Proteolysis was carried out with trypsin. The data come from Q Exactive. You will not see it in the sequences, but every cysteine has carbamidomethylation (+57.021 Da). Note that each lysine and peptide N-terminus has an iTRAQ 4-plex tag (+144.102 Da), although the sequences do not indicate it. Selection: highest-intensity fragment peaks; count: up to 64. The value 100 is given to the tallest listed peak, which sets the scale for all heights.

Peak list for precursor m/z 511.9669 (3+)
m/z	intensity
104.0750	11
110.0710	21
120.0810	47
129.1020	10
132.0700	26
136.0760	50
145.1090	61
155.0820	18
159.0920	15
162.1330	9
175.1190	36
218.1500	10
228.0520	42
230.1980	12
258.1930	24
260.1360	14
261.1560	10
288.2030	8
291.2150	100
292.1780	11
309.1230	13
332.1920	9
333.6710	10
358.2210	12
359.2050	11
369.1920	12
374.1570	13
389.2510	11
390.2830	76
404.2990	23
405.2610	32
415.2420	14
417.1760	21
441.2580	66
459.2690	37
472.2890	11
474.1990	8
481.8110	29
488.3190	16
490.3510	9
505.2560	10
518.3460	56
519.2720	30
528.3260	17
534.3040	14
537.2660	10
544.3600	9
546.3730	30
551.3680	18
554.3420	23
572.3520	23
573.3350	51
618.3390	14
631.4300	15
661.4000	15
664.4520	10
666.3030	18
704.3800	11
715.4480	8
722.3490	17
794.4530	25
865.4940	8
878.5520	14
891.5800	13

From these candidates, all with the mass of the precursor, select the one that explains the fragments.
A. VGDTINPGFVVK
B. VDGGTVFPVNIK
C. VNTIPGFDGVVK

C, VNTIPGFDGVVK. Matched b and y ions per candidate: 2 for A, 4 for B and 8 for C.

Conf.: 99%
Fragment annotation: {"291.2150": "y1", "390.2830": "y2", "546.3730": "y4", "661.4000": "y5", "865.4940": "y7", "358.2210": "b2", "459.2690": "b3", "572.3520": "b4", "441.2580": "b3-H2O", "554.3420": "b4-H2O", "544.3600": "a4", "417.1760": "int(PGFD)", "474.1990": "int(PGFDG)", "120.0810": "immonium F", "145.1090": "cleaved tag"}